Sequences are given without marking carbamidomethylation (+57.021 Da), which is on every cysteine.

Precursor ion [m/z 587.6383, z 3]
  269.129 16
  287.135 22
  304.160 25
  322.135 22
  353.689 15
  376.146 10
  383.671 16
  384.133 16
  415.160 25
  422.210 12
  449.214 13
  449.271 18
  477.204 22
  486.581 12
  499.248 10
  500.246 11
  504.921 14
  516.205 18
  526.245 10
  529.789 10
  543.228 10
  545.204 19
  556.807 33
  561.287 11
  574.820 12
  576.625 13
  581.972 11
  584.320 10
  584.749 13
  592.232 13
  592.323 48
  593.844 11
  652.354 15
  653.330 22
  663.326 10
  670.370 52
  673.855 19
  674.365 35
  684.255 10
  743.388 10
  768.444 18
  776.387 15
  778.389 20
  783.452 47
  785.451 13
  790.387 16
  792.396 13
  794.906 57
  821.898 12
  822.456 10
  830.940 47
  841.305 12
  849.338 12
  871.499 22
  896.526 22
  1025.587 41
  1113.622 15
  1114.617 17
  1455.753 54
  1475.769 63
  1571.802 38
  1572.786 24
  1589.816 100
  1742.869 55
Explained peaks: y5 670.370; y6 +I 783.452; y7 +L 896.526; y8 +E 1025.587; y9 2+ +S 556.807; y10 2+ +A 592.323; y11 2+ +Y 673.855; y13 2+ +NQ 794.906; b3 +TAN 287.135; y5-NH3 653.330; y13-NH3 1571.802; b3-H2O 269.129; prec-NH3 3+ 581.972; internal ANQY 477.204
First choice: TANQYASELIYRFGK
Assignment confidence: 0.99
Modifications: none
Chemical formula: C80H121N21O24
Calculated mass: 1759.8893 Da
Mass error: +2.1 ppm
Backbone bonds with an ion: 9 of 14
Species: Flavobacterium johnsoniae

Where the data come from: Taxon: Flavobacterium johnsoniae. Enzymatic digestion was performed using trypsin. Source instrument: timsTOF Pro.